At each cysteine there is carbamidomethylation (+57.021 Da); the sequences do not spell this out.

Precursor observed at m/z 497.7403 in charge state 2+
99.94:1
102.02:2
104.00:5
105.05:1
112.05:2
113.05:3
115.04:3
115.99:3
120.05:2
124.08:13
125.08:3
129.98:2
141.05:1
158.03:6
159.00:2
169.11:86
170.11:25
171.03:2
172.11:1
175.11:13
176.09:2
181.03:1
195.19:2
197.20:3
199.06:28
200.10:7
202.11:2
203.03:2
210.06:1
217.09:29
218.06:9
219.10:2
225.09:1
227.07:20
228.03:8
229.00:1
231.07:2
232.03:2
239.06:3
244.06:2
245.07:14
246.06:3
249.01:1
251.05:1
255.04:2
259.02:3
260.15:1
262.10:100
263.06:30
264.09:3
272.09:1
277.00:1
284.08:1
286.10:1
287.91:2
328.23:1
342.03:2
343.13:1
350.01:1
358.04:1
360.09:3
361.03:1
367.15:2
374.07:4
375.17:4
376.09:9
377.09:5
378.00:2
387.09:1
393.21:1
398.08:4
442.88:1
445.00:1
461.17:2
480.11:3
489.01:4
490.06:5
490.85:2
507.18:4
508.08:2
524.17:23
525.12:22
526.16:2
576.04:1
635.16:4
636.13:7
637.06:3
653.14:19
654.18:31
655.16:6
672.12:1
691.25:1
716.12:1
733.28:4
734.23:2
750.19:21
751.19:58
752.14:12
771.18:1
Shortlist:
1. LMPEFDSR (0.99)
Elemental formula: C43H67N11O14S
Theoretical neutral mass: 993.4590 Da
Mass error: +7.1 ppm
Bond coverage: 6 of 7
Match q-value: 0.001
Protein match: Uncharacterized protein ORF127 (ORF127, F1D1F0)
Residues: 476-483
Neutral mass: 993.466 Da
Order not fixed by the main ion series: L1-M2
Peak identities: 262.10 (y(2)), 217.09 (a(2)), 524.17 (y(4)), 750.19 (y(6)), 227.07 (b(2)-18), 653.14 (y(5)), 245.07 (b(2)), 175.11 (y(1)), 376.09 (y(6)^2), 158.03 (y(1)-17), 104.00 (immonium M), 377.09 (y(3)), 507.18 (y(4)-17), 635.16 (y(5)-18), 360.09 (y(3)-17), 120.05 (immonium F), 244.06 (y(2)-18), 342.03 (b(3)), 508.08 (y(4)-17 iso1)

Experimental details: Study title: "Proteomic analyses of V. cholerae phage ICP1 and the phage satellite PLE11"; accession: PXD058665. Organisms in this study: Vibrio cholerae O1 biovar El Tor str. N16961 and Vibrio phage ICP1_2006_E. Experimental condition: strain: ICP1_2006_Dha_E deltaCRISPR deltacas2-3; material: purified ICP1 virions; genotype: PLE-negative host; treatment: infection with ICP1_2006_Dha_E deltaCRISPR deltacas2-3 at MOI 2.5. Digestion of the proteins employed trypsin. The mass spectrometer used was Orbitrap Fusion Lumos, with HCD as the fragmentation method. Expect fragment mass errors of up to 0.5 m/z.